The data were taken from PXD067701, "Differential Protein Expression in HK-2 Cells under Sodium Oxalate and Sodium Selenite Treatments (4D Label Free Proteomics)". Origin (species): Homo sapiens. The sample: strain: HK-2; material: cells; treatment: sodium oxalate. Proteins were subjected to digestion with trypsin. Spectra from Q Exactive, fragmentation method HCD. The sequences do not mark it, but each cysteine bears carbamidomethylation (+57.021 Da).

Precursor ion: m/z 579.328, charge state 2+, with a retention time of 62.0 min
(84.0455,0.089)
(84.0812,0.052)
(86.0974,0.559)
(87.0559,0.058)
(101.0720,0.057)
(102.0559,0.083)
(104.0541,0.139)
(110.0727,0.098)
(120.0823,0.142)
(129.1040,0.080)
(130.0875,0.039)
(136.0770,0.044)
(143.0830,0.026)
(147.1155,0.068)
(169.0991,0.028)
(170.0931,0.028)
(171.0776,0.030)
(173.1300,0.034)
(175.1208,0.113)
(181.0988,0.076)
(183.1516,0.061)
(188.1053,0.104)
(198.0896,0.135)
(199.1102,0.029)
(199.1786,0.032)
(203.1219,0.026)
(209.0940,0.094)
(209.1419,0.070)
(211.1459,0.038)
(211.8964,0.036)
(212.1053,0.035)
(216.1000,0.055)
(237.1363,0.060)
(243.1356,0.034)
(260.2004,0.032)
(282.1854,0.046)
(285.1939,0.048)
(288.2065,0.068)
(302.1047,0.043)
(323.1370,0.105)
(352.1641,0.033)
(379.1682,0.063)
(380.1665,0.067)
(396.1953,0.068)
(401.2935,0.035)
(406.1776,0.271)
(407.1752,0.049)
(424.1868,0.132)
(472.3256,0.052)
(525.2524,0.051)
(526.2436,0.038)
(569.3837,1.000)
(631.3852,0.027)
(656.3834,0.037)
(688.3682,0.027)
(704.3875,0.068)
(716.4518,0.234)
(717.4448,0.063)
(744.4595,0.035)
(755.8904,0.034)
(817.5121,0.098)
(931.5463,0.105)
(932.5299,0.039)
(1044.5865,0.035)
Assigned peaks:
m/z 175.12: y1 +R
m/z 288.21: y2 +L
m/z 401.29: y3 +I
m/z 472.33: y4 +A
m/z 569.38: y5 +P
m/z 285.19: y5++
m/z 716.45: y6 +F
m/z 931.55: y8 +NT
m/z 209.09: b2-H2O
m/z 323.14: b3-H2O
m/z 424.19: b4-H2O
m/z 102.06: a1
m/z 199.11: a2
m/z 169.10: PA internal
m/z 188.11: NT-CO internal
m/z 198.09: NT-H2O internal
m/z 212.11: PN internal
m/z 216.10: NT internal
m/z 282.19: PAI internal
m/z 84.05: immonium E-H2O
m/z 86.10: immonium L/I
m/z 87.06: immonium N
m/z 120.08: immonium F
Call: EPNTFPAILR
Reliability: 0.99
Could also be: nothing close
Chemical formula: C53H84N14O15
Bond coverage: 7 of 9
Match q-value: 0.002
Specificity: one end was not made by the enzyme
Residues whose order the peaks leave open: E1-P2, N3-T4